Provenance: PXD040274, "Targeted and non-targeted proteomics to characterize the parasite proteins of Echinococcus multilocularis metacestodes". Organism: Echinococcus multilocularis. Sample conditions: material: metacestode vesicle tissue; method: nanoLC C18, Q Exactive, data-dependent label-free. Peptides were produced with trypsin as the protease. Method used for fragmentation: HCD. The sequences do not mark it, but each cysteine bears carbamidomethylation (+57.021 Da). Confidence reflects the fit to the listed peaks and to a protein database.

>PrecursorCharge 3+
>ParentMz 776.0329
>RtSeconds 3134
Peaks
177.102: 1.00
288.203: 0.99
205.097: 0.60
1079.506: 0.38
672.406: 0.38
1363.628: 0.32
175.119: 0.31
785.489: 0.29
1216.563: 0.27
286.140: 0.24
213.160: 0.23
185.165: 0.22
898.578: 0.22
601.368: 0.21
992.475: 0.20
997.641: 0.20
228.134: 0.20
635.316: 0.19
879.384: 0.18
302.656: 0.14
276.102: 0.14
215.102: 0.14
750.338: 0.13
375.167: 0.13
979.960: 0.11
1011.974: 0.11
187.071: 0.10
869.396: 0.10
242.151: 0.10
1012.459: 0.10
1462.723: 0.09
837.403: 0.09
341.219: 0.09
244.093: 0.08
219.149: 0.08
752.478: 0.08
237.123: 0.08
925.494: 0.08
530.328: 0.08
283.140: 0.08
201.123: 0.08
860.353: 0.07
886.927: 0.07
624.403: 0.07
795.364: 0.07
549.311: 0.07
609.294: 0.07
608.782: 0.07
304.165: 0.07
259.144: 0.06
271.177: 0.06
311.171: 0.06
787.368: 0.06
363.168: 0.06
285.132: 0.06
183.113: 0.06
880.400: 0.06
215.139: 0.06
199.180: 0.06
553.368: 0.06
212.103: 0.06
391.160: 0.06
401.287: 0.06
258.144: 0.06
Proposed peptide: GFVDAVM(+15.99)QVFHSLEDMTDLR [very high, 99%]
Mods: oxidation on M7 | Formula: C101H156N26O33S2 | Theoretical neutral mass: 2325.0770 Da | Cleavages seen: 13 of 19 | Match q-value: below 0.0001 | Neutral mass: 2325.077 Da
Labelled peaks: 175.12 (y_1), 288.20 (y_2), 635.32 (y_5), 750.34 (y_6), 879.38 (y_7), 992.48 (y_8), 1079.51 (y_9), 1216.56 (y_10), 608.78 (y_10++), 1363.63 (y_11), 1462.72 (y_12), 869.40 (y_14++), 1011.97 (y_17++), 205.10 (b_2), 304.17 (b_3), 271.18 (y_2-NH3), 787.37 (y_13-NH3++), 837.40 (y_14-CH4SO++), 177.10 (a_2), 183.11 (int(SL-H2O)), 187.07 (int(DA)), 201.12 (int(SL)), 215.10 (int(VD)), 228.13 (int(QV)), 276.10 (int(M(+15.99)Q)), 285.13 (int(FH)), 286.14 (int(VDA)), 375.17 (int(VM(+15.99)Q))